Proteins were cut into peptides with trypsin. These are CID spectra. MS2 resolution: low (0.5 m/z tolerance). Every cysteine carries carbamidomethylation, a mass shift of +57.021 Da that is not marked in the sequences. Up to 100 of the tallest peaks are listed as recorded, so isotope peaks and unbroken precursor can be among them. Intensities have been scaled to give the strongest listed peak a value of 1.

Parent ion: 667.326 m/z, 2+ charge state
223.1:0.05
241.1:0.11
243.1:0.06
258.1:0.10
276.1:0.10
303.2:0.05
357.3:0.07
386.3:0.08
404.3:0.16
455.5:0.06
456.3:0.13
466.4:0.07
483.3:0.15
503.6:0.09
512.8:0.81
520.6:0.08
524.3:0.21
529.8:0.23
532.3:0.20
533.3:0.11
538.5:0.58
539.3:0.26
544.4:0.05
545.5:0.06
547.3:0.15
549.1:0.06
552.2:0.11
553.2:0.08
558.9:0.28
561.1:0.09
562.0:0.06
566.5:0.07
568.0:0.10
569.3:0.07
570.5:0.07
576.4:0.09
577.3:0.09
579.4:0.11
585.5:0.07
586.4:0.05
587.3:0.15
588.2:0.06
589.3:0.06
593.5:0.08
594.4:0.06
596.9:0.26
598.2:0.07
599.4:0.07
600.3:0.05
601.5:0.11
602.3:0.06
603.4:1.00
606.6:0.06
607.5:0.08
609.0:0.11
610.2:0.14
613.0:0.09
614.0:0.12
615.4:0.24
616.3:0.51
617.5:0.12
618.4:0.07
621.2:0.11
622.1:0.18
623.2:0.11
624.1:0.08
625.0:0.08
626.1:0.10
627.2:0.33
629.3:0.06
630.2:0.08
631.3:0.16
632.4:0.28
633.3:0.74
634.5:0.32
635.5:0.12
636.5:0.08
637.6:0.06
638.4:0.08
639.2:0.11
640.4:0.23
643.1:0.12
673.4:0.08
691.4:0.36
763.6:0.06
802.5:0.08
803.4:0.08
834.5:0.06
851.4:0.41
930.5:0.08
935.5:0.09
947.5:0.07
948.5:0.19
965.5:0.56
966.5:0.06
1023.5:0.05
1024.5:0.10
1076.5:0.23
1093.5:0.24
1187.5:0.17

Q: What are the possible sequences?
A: [+27.9949]-IVQNCGTEKEK
Confidence: 85%

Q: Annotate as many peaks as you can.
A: 223.1 b2-H2O, 241.1 b2, 276.1 y2, 386.3 y3-H2O, 404.3 y3, 466.4 b4-NH3, 483.3 b4, 533.3 y4, 538.5 y9-H2O 2+, 547.3 y9 2+, 596.9 y10 2+, 673.4 y6-H2O, 691.4 y6, 834.5 y7-NH3, 851.4 y7, 930.5 b8, 947.5 y8-H2O, 965.5 y8, 966.5 y8 isotope, 1076.5 y9-NH3, 1093.5 y9, 1187.5 b10

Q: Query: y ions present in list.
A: y2, y3, y4, y6, y7, y8, y9 and y10.

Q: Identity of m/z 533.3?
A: The ion y4 gives the peak at m/z 533.3; it corresponds to the last 4 residues (EKEK), charge 1+.

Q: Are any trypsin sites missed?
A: After K9; 1 in total.